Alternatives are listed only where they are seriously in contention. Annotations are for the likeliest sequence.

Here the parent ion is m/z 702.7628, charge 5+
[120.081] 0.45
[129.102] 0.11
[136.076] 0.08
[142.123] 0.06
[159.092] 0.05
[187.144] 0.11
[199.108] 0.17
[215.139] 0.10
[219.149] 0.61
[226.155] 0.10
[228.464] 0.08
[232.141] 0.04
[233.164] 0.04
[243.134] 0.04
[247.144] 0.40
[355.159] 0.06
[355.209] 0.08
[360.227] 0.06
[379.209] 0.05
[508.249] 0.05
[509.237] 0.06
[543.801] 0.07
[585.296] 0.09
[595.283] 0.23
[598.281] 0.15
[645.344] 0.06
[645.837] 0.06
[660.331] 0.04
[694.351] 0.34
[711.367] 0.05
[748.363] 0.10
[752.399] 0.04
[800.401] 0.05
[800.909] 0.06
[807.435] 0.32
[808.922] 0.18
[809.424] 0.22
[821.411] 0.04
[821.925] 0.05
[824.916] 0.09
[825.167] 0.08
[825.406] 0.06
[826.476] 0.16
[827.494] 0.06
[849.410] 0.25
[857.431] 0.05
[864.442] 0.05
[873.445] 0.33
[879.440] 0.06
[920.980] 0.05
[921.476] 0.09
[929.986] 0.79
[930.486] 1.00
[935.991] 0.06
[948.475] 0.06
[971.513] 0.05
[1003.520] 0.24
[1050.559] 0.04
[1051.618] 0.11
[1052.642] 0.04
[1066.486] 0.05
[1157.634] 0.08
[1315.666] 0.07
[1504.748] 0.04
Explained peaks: 826.476 y7, 1051.618 y9, 821.925 y14++, 879.440 y15++, 935.991 y16++, 971.513 y17++, 215.139 b2, 187.144 a2, 120.081 imm F, 136.076 imm Y, 159.092 imm W
Best match: LTPNAGSDRSFVWHALDYADELPKPEQLAIR (tentative)
Neutral mass: 3508.778 Da
Likely co-fragmented peptide: VFLENVIRDAVTYTEHAK, charge 3, m/z 702.37; its peaks: 247.144 b2, 355.209 y3, 360.227 b3, 585.296 y5, 748.363 y6, 849.410 y7, 948.475 y8

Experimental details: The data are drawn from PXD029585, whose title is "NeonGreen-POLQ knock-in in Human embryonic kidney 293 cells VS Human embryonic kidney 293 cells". Source species: Homo sapiens. The sample: strain: HEK-293T; material: nuclear extract; extract: mNeonGreen-Trap immunoprecipitation. The proteins were cleaved with trypsin. Acquisition: HCD on Orbitrap Exploris 480.